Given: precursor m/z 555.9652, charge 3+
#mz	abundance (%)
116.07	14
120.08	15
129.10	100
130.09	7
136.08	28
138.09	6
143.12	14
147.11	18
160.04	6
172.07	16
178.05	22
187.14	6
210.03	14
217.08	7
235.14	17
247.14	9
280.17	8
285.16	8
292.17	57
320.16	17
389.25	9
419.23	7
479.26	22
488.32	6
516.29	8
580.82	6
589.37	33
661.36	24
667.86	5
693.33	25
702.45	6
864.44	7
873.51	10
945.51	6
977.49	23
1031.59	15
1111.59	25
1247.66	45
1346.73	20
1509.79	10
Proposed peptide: [+57.0215]-VYVSEGTGNITVNKK
Conf.: good, 85%
Not ruled out: another sequence or form (speculative, 15%)
Calculated monoisotopic mass: 1664.8733 Da; Matched intensity: 62%; Bond coverage: 11 of 14; Protein match: Small ribosomal subunit protein uS9 (rpsI, A0A1M6R974); Residues: 17-31
Labelled peaks: 129.10 a1, 130.09 y1-NH3, 136.08 imm. Y, 147.11 y1, 172.07 GN internal, 217.08 SE internal, 285.16 GNI internal, 292.17 a2, 320.16 b2, 389.25 y3, 419.23 b3, 488.32 y4, 516.29 y10^2+, 580.82 y11^2+, 589.37 y5, 702.45 y6, 873.51 y8, 1031.59 y10, 1247.66 y12, 1346.73 y13, 1509.79 y14

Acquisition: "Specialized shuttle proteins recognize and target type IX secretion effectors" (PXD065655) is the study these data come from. organism=Flavobacterium johnsoniae. Sample details: strain: CJ1827 (streptomycin-resistant derivative of ATCC 17061); material: cell lysate; medium: Casitone Yeast Extract (CYE); extract: anti-GFP co-immunoprecipitation after DSSO cross-linking. The digestion used trypsin. Analysis was carried out on Q Exactive Plus. Charge deconvolution was applied to those fragments whose charge was readable.